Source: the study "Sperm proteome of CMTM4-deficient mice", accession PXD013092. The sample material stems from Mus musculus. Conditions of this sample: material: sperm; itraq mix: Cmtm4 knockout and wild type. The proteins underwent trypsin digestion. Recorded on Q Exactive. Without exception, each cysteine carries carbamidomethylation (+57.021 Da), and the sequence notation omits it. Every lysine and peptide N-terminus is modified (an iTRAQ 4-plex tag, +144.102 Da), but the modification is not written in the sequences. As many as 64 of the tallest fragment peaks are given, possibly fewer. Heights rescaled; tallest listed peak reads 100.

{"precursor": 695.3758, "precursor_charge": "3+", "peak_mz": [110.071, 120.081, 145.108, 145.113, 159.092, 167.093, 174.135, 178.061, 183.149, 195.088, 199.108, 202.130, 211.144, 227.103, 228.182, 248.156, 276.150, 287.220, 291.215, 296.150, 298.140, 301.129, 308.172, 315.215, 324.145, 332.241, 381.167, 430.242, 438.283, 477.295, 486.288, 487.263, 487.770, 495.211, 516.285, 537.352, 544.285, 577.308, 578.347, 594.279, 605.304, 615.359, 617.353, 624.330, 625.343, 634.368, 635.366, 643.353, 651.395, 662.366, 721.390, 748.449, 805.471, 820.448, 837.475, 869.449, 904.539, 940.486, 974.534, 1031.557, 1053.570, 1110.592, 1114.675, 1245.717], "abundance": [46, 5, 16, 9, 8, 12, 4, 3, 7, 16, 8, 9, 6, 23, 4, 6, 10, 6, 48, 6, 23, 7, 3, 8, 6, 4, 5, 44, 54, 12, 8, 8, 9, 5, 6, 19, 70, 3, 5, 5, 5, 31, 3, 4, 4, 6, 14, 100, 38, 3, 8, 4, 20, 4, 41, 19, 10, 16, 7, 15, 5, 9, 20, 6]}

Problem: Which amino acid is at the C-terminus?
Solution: K = lysine.

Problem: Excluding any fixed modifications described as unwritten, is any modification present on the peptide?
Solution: The answer is no.

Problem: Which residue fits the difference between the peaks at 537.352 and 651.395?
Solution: The match is asparagine (N): gap 114.043, residue mass 114.043.

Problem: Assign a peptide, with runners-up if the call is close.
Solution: GLDGGVPEAIGHWNVFK
Confidence: very strong
Also possible: none

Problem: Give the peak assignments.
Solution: 643.353 is b6; 544.285 is b5; 438.283 is y2; 291.215 is y1; 110.071 is imm. H; 430.242 is b3; 837.475 is y5; 651.395 is y4; 615.359 is a6; 298.140 is int. PEA; 227.103 is int. PE; 869.449 is b8; 537.352 is y3; 145.108 is tag ion; 195.088 is int. GH; 940.486 is b9; 1031.557 is y7; 167.093 is int. GH-CO; 202.130 is b1; 1110.592 is b11; 487.770 is y6^2; 159.092 is imm. W; 487.263 is b4; 315.215 is b2; 721.390 is y11^2; 199.108 is int. PE-CO; 974.534 is y6; 301.129 is int. WN; 324.145 is int. HW; 287.220 is a2; 296.150 is int. HW-CO; 634.368 is y4-NH3; 516.285 is y7^2; 381.167 is int. GHW; 120.081 is imm. F; 1053.570 is b10; 605.304 is int. PEAIGH; 495.211 is int. GHWN; 624.330 is b12^2; 820.448 is y5-NH3; 625.343 is b6-H2O; 174.135 is a1; 308.172 is int. IGH

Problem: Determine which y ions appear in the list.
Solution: y1, y2, y3, y4, y5, y6, y7 and y11.

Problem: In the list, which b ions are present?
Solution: b1, b2, b3, b4, b5, b6, b8, b9, b10, b11 and b12.

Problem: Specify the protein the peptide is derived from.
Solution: Cilia- and flagella-associated protein 77 (Cfap77, A0A087WRI3), residues 91 to 107.

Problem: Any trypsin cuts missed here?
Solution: It has none.